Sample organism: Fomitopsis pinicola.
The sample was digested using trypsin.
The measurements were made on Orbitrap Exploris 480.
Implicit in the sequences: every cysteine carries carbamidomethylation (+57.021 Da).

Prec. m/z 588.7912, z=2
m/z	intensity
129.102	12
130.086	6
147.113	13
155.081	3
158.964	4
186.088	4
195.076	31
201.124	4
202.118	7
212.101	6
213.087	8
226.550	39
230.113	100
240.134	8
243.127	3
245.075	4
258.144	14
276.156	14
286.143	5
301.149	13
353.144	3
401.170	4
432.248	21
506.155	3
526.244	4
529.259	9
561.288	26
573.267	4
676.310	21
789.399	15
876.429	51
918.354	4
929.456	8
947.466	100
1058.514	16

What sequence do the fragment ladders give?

The precursor at m/z 588.7912 with charge 2+ has a neutral mass of 1175.568 Da.

The y series is read from the C-terminus and starts from water plus a proton (19.018):
y1 147.113: +128.095 = K
y2 276.156: +129.043 = E
y? 432.248: +156.092 = tentatively R, or G + V, order unknown
y? 561.288: +129.040 = E
y? 676.310: +115.022 = D
y? 789.399: +113.089 = L/I
y? 876.429: +87.030 = S
y? 947.466: +71.037 = A
The whole peptide (MH+) lies 229.11 above the last y ion, matching tentatively Q + T, order unknown

b ladder, read from the N-terminal end, beginning with a proton (1.007):
b2 230.113: +229.106 = tentatively Q + T, order unknown
b3 301.149: +71.036 = A

Reading, N- to C-terminus: [229.106]ASLDE[156.092]EK (unresolved stretches are given as masses). L is written for L/I.

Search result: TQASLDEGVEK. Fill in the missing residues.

229.106 Da is TQ, whose residues add up to 229.106.
156.092 Da is GV, whose residues add up to 156.090.
Calculated mass 1175.567 Da; observed 1175.568 Da.

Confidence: high
Matched peaks: 129.10 (y1-H2O+); 130.09 (y1-NH3+); 147.11 (y1+); 201.12 (internal SL); 202.12 (a2+); 212.10 (b2-H2O+); 213.09 (b2-NH3+); 230.11 (b2+); 245.08 (internal DE); 258.14 (y2-H2O+); 276.16 (y2+); 301.15 (b3+); 401.17 (internal DEGV); 432.25 (y4+); 529.26 (y10-H2O++); 561.29 (y5+); 676.31 (y6+); 789.40 (y7+); 876.43 (y8+); 929.46 (y9-H2O+); 947.47 (y9+)